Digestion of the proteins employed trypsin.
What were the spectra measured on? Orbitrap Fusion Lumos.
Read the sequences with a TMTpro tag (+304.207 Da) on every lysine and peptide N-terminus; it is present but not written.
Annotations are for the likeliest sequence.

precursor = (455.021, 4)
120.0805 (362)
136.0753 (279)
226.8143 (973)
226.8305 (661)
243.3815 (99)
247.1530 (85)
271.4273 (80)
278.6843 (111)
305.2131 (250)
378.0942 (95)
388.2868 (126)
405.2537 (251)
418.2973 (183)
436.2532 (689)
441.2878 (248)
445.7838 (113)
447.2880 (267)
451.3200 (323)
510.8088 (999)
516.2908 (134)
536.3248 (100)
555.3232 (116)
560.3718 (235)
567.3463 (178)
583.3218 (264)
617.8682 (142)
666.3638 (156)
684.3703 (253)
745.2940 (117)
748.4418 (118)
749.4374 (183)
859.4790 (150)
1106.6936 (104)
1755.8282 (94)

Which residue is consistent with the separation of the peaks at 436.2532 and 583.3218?
The gap comes to 147.0686. The residue that fits is phenylalanine (F), residue mass 147.0684.

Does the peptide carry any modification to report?
Negative.

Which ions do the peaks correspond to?
510.8088 = y6 2+; 436.2532 = b1; 120.0805 = immonium F; 451.3200 = y1; 583.3218 = b2; 684.3703 = b3; 305.2131 = whole tag; 567.3463 = y7 2+; 666.3638 = b3-H2O; 617.8682 = y8 2+; 555.3232 = a2

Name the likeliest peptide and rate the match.
MFTINAEVRK
Est. probability: 0.99
Also possible: none found

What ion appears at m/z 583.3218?
You are looking at b2 at m/z 583.3218, which corresponds to the first 2 residues (MF), charge 1+.

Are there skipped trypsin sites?
Yes: after R9 (1 in all).